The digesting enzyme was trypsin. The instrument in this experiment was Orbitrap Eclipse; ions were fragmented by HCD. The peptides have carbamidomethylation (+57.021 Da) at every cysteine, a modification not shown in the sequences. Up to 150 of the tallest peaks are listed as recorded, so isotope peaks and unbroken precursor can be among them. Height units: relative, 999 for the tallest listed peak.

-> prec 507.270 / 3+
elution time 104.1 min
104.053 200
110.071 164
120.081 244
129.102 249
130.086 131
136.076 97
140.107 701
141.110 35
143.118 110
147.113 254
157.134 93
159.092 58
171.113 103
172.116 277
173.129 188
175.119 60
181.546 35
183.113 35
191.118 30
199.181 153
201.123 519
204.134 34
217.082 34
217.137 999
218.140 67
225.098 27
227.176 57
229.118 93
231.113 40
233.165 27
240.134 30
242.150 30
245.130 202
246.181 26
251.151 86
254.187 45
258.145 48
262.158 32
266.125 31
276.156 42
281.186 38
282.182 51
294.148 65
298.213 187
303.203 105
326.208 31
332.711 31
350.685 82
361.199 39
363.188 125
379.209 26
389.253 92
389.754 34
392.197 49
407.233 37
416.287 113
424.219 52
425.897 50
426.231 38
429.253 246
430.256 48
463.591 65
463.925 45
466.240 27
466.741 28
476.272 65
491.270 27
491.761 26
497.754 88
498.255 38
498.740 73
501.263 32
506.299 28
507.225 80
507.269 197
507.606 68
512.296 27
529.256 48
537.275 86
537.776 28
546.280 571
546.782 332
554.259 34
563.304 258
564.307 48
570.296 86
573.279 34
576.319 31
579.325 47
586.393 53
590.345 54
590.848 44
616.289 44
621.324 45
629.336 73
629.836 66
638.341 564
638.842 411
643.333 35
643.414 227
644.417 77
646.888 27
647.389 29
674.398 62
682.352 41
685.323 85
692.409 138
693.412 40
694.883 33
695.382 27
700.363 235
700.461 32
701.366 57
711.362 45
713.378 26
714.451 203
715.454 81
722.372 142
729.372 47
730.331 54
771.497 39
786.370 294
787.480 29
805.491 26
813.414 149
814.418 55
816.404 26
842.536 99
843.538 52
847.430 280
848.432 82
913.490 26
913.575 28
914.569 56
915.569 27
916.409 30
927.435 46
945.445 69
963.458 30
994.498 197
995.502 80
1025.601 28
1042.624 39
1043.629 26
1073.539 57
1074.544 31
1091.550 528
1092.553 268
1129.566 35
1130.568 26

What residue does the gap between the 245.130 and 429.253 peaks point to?
gap=184.123; residue=lysine (K) with propionylation; residue mass=184.121

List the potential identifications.
MIK[Propionyl]PFFHSLSEK (strong)

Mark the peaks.
m/z 147.113: y1
m/z 276.156: y2
m/z 363.188: y3
m/z 476.272: y4
m/z 563.304: y5
m/z 700.363: y6
m/z 350.685: y6++
m/z 847.430: y7
m/z 424.219: y7++
m/z 994.498: y8
m/z 497.754: y8++
m/z 1091.550: y9
m/z 546.280: y9++
m/z 638.341: y10++
m/z 425.897: y10+++
m/z 694.883: y11++
m/z 463.591: y11+++
m/z 245.130: b2
m/z 429.253: b3
m/z 129.102: y1-H2O
m/z 130.086: y1-NH3
m/z 258.145: y2-H2O
m/z 682.352: y6-H2O
m/z 1073.539: y9-H2O
m/z 537.275: y9-H2O++
m/z 629.336: y10-H2O++
m/z 217.137: a2
m/z 501.263: parent-H2O+++
m/z 507.269: parent+++
m/z 173.129: internal SL-CO
m/z 183.113: internal SL-H2O
m/z 201.123: internal SL
m/z 217.082: internal SE
m/z 225.098: internal HS
m/z 254.187: internal K[Propionyl]P-CO
m/z 282.182: internal K[Propionyl]P
m/z 298.213: internal IK[Propionyl]
m/z 392.197: internal PFF
m/z 529.256: internal PFFH
m/z 576.319: internal K[Propionyl]PFF
m/z 616.289: internal PFFHS
m/z 729.372: internal PFFHSL
m/z 104.053: imm M
m/z 110.071: imm H
m/z 120.081: imm F
m/z 218.140: a2 isotope
m/z 426.231: y10+++ isotope
m/z 430.256: b3 isotope
m/z 463.925: y11+++ isotope
m/z 498.255: y8++ isotope
m/z 507.606: parent+++ isotope
m/z 537.776: y9-H2O++ isotope
m/z 546.782: y9++ isotope
m/z 564.307: y5 isotope
m/z 629.836: y10-H2O++ isotope
m/z 638.842: y10++ isotope
m/z 695.382: y11++ isotope
m/z 701.366: y6 isotope
m/z 848.432: y7 isotope
m/z 995.502: y8 isotope
m/z 1074.544: y9-H2O isotope
m/z 1092.553: y9 isotope